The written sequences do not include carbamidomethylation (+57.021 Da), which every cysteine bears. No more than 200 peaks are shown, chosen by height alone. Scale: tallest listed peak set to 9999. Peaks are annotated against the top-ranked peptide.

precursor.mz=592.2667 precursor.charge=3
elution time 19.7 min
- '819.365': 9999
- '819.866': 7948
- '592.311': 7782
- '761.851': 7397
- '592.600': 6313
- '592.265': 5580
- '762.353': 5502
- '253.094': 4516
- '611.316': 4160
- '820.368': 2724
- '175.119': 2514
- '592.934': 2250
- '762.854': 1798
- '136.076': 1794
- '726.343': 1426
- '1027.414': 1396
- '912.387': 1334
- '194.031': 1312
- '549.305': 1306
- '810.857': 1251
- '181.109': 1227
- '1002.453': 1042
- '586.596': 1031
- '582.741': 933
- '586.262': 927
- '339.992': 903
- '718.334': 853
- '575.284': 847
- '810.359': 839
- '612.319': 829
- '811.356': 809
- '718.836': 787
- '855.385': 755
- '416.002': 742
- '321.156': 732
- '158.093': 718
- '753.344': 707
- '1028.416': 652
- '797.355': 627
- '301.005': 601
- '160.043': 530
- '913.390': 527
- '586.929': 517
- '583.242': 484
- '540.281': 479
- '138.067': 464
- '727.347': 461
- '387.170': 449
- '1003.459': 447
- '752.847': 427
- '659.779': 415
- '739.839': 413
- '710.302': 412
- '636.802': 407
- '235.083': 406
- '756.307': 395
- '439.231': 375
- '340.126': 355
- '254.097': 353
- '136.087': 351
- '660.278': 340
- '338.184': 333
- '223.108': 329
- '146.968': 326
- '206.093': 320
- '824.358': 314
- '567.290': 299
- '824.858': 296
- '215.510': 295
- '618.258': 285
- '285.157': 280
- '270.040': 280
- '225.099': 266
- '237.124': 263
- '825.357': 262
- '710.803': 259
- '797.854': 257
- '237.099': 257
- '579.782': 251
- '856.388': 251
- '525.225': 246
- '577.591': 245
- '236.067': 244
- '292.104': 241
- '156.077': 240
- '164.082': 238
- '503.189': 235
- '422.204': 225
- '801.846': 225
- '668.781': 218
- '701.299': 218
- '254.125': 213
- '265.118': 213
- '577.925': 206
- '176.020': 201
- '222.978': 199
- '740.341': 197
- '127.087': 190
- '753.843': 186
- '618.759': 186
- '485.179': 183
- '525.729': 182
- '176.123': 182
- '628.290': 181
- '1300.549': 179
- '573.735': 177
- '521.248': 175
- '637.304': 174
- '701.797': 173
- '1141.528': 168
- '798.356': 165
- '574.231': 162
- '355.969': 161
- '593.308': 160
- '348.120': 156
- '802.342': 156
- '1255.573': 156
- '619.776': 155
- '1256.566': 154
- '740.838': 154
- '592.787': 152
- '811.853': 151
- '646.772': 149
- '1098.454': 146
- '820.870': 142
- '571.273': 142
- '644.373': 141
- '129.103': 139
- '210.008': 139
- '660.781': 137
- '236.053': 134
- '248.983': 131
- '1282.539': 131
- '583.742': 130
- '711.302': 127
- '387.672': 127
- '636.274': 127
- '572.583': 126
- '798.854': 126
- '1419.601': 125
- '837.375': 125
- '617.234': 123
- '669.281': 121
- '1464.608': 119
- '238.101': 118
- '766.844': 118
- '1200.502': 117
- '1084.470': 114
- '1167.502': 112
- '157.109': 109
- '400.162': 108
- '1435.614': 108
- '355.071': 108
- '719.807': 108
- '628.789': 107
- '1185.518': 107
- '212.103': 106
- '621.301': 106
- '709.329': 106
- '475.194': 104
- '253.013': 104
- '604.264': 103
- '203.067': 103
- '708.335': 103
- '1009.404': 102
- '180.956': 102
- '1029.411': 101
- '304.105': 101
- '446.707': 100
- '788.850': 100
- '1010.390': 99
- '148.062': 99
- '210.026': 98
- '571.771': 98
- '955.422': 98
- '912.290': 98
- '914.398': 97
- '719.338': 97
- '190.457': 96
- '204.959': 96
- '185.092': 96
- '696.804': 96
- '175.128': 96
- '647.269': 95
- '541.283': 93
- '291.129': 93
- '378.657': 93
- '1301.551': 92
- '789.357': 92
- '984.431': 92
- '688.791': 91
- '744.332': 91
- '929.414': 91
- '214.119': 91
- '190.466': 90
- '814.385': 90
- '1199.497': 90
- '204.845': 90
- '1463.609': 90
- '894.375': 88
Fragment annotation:
y1 +R	175.119
y2 +Y	338.184
y3 +T	439.231
y4 +T	540.281
y5 +A	611.316
y6 +D	726.343
y7 +E	855.385
y8 +F	1002.453
y9²⁺ +R	579.782
y10²⁺ +N	636.802
y11²⁺ +Y	718.334
y12²⁺ +S	761.851
y13²⁺ +D	819.365
b2 +HD	253.094
b3 +S	340.126
b4 +Y	503.189
b5 +N	617.234
b6²⁺ +R	387.170
b8²⁺ +FE	525.225
b9²⁺ +D	582.741
b10²⁺ +A	618.258
b11²⁺ +T	668.781
y1-H2O	157.109
y1-NH3	158.093
y2-NH3	321.156
y3-NH3	422.204
y6-H2O	708.335
y7-H2O	837.375
y9-NH3	1141.528
y9-NH3²⁺	571.273
y10-NH3	1255.573
y10-NH3²⁺	628.290
y12-H2O²⁺	752.847
y12-NH3²⁺	753.344
y13-H2O²⁺	810.359
y13-NH3²⁺	810.857
b2-H2O	235.083
b4-H2O	485.179
b6-NH3	756.307
b6-NH3²⁺	378.657
b9-H2O²⁺	573.735
b11-H2O²⁺	659.779
b12-H2O	1419.601
b12-H2O²⁺	710.302
a2	225.099
a4	475.194
p-H2O³⁺	586.262
p³⁺	592.265
int(DS)	203.067
int(TY-CO)	237.124
int(TY)	265.118
int(SYNR)	521.248
imm(Y)	136.076
y1+i	176.123
b2+i	254.097
b6²⁺+i	387.672
b8²⁺+i	525.729
y4+i	541.283
y9-NH3²⁺+i	571.771
b9-H2O²⁺+i	574.231
b9²⁺+i	583.242
b9²⁺+2i	583.742
p-H2O³⁺+i	586.596
p-H2O³⁺+2i	586.929
p³⁺+i	592.600
p³⁺+2i	592.934
y5+i	612.319
b10²⁺+i	618.759
y10-NH3²⁺+i	628.789
y10²⁺+i	637.304
b11-H2O²⁺+i	660.278
b11-H2O²⁺+2i	660.781
b11²⁺+i	669.281
b12-H2O²⁺+i	710.803
b12-H2O²⁺+2i	711.302
y11²⁺+i	718.836
y11²⁺+2i	719.338
y6+i	727.347
y12-NH3²⁺+i	753.843
y12²⁺+i	762.353
y12²⁺+2i	762.854
y13-NH3²⁺+i	811.356
y13-NH3²⁺+2i	811.853
y13²⁺+i	819.866
y13²⁺+2i	820.368
y13²⁺+3i	820.870
y7+i	856.388
y8+i	1003.459
y10-NH3+i	1256.566
Top candidate: HDSYNRFEDATTYR (99%)
Monoisotopic mass: 1773.7707 Da | Cleavages seen: 13 of 13 | Protein: Putative Vitamin B12 transporter BtuB (NITINOP_2550, A0A0S4L0I7) | Precursor neutral mass: 1773.778 Da

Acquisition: The material is from Candidatus Nitrospira inopinata. The proteins underwent trypsin digestion. The instrument was Q Exactive HF, and the fragmentation method was HCD.